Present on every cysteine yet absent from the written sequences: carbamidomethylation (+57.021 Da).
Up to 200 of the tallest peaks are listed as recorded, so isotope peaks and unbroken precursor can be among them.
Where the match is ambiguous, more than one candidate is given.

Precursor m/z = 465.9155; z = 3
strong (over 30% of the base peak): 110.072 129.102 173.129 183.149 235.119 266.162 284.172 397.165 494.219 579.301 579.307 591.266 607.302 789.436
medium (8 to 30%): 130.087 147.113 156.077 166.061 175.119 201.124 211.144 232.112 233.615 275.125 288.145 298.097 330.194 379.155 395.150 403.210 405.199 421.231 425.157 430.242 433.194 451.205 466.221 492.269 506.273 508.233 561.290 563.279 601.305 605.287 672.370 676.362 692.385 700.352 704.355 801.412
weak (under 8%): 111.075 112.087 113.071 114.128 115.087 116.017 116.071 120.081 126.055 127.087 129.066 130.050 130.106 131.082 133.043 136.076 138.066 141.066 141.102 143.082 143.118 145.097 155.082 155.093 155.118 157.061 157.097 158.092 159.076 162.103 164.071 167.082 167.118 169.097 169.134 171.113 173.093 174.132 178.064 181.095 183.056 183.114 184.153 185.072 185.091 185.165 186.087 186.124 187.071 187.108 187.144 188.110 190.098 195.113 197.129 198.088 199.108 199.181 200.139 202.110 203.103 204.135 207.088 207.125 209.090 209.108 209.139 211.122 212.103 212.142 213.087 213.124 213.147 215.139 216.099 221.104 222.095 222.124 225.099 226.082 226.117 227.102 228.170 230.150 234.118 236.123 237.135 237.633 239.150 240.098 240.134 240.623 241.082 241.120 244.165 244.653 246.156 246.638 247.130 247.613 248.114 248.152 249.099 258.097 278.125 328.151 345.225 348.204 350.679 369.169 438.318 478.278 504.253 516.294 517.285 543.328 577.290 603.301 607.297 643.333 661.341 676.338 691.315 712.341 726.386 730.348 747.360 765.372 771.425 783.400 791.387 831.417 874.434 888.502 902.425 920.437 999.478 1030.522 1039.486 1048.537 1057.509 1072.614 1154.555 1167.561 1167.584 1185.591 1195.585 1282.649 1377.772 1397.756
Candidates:
1) IPHCVPISAHHK (prob. 99%)
Modifications: only the fixed ones
Elemental formula: C62H98N20O15S
Mass error: +0.4 ppm
Bonds covered: 11 of 11
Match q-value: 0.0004
Neutral mass: 1394.725 Da
Order taken from the database: none
Fragment ions: imm. H at 110.072, imm. H isotope at 111.075, y1-H2O at 129.102, y1-NH3 at 130.087, y1-H2O isotope at 130.106, imm. C(cam) at 133.043, y1 at 147.113, a2 at 183.149, a2 isotope at 184.153, y3^2+ at 211.122, b2 at 211.144, y4^2+ at 246.638, y2-H2O at 266.162, y2 at 284.172, b3-H2O at 330.194, b3 at 348.204, int. PHC at 395.150, int. HCV at 397.165, y3 at 421.231, int. SAHH at 433.194, y4 at 492.269, int. PHCV at 494.219, int. PISAH at 506.273, b4 at 508.233, y5-H2O at 561.290, y5 at 579.301, a5 at 579.307, b5 at 607.302, int. PISAHH at 643.333, a6 at 676.362, y6 at 692.385, b6 at 704.355, y7-H2O at 771.425, y7 at 789.436, y8 at 888.502, y9-H2O at 1030.522, y9 at 1048.537, y10-H2O at 1167.584, y10 at 1185.591, y11 at 1282.649

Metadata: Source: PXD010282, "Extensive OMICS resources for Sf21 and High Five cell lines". The study covers Spodoptera frugiperda and Trichoplusia ni. Experimental condition: strain: Sf21; material: cells; extract: tryptic peptides, high pH reversed-phase prefractionated; method: MaxQuant Andromeda peak list, HCD FTMS. The digest was prepared with trypsin. Fragments with a clear isotope pattern were recalculated as singly charged ions.